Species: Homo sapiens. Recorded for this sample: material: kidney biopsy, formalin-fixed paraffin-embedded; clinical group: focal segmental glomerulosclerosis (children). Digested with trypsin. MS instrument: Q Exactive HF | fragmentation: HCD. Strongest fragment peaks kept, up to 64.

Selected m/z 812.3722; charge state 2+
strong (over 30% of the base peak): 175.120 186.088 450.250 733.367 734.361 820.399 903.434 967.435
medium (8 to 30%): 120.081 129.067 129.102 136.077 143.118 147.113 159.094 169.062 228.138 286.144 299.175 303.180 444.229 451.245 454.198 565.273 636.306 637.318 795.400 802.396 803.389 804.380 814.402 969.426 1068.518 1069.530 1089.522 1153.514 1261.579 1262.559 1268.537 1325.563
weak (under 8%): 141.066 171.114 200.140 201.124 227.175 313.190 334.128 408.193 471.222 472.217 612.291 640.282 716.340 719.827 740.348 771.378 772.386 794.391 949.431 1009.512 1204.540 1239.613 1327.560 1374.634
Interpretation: GQLGN(deam)WM(ox)SPADFQR
ID confidence: near certain, 98%
Modified residues: deamidation on N5 and oxidation on M7
Molecular formula: C70H102N20O23S
Species: Homo sapiens
Precursor neutral mass: 1622.730 Da
Interpreted peaks:
immonium F 120.08
int. LG-CO 143.12
immonium W 159.09
b2-NH3 169.06
int. LG 171.11
y1 175.12
b2 186.09
b3 299.18
y2 303.18
y3 450.25
b5-NH3 454.20
b5 471.22
y4 565.27
b6-NH3 640.28
y6-NH3 716.34
y12 2+ 719.83
y6 733.37
y7-H2O 802.40
y7 820.40
y8-CH4SO 903.43
y8-H2O 949.43
y8 967.44
y9-CH4SO 1089.52
y9 1153.51
y10-CH4SO 1204.54
y10 1268.54
y11 1325.56